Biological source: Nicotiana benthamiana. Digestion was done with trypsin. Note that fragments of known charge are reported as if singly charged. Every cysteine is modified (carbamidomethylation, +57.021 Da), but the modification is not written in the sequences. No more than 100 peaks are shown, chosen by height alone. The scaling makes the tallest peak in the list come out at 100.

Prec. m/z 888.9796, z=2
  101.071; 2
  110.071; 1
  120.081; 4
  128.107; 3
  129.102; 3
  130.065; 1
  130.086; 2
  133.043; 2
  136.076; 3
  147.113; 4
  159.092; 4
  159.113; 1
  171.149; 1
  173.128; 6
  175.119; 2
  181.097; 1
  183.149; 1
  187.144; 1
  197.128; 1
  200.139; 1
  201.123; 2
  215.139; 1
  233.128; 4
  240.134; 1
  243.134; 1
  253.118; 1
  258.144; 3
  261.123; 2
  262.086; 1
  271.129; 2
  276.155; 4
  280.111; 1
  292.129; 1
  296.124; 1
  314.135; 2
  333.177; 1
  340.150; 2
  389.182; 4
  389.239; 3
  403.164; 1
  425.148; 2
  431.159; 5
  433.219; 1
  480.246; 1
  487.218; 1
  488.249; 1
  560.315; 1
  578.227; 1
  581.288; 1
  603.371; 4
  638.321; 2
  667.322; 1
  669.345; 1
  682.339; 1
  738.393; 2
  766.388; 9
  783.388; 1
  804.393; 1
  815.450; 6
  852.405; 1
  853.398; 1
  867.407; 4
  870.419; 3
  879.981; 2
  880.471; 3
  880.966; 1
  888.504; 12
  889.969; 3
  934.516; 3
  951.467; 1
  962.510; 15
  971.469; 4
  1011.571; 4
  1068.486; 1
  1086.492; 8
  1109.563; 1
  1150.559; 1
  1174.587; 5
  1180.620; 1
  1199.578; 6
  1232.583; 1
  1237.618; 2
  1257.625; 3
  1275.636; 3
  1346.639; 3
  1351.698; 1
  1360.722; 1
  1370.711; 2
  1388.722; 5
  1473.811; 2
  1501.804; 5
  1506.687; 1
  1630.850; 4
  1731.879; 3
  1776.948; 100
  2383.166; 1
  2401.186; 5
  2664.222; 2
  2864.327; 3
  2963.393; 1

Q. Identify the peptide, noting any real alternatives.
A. RFESFVPVPDTLLEK
ID confidence: 0.99

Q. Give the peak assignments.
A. 120.08 [immonium F] | 129.10 [y1-H2O] | 130.09 [y1-NH3] | 147.11 [y1] | 258.14 [y2-H2O] | 276.16 [y2] | 296.12 [internal-PDT-H2O] | 314.14 [internal-PDT] | 389.24 [y3] | 433.22 [b3] | 603.37 [y5] | 638.32 [b11++] | 667.32 [b5] | 669.35 [internal-PDTLLE] | 738.39 [a6] | 766.39 [b6] | 815.45 [y7] | 879.98 [precursor-H2O++] | 880.47 [precursor-NH3++] | 880.97 [precursor-NH3++ 13C] | 934.52 [a8] | 962.51 [b8] | 1011.57 [y9] | 1174.59 [b10] | 1257.63 [b11-H2O] | 1275.64 [b11] | 1360.72 [a12] | 1370.71 [b12-H2O] | 1388.72 [b12] | 1473.81 [a13] | 1501.80 [b13] | 1630.85 [b14] | 1776.95 [precursor]

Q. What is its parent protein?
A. Protein STABILIZED1-like isoform X1 (LOC104243879, A0A1U7XZP6, Nicotiana sylvestris), residues 268 to 282 (other genes whose proteins hold it: 4).

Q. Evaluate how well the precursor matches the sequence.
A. The m/z calculates to 888.9802, so the error is -0.6 ppm.

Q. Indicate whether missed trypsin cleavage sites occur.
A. The missed-cleavage count is 1, with no cut after R1.